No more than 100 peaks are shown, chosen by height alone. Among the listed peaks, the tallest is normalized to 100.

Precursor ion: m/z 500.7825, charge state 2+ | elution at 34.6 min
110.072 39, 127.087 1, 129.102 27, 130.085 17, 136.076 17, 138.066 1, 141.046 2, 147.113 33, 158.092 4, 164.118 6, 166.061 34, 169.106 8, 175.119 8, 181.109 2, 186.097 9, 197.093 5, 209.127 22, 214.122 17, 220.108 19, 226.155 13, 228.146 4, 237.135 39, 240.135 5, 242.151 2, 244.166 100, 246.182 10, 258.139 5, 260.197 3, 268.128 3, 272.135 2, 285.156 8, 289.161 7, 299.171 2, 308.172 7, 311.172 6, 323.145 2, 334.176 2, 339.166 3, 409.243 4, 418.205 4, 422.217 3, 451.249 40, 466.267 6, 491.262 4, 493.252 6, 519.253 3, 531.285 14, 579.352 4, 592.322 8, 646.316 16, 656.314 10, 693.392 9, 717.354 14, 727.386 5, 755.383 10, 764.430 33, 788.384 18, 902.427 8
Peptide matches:
* VHANLGYVK, very strong
Mods: none
Elemental formula: C46H73N13O12
Mass error: +0.3 ppm
Backbone bonds with an ion: 8 of 8
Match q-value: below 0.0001
From protein: Protein-glutamine gamma-glutamyltransferase 4 (TGM4, A0A1D5P5P9)
Protein positions: 543-551
Observed mass: 999.550 Da
Fragment ions: 110.072 is imm. H; 129.102 is y1-H2O; 130.085 is y1-NH3; 136.076 is imm. Y; 147.113 is y1; 237.135 is b2; 246.182 is y2; 285.156 is int(NLG); 299.171 is int(ANL); 308.172 is b3; 323.145 is int(HAN); 334.176 is int(LGY); 409.243 is y3; 422.217 is b4; 451.249 is y8^2; 466.267 is y4; 579.352 is y5; 592.322 is b6; 693.392 is y6; 727.386 is a7; 755.383 is b7; 764.430 is y7

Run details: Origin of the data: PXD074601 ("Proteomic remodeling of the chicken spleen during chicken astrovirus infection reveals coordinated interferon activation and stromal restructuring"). The sample originates from Gallus gallus. Experimental condition: strain: specific-pathogen-free White Leghorn; material: spleen; time: 4 days post-infection. The proteins had been digested by trypsin. The instrument was Q Exactive.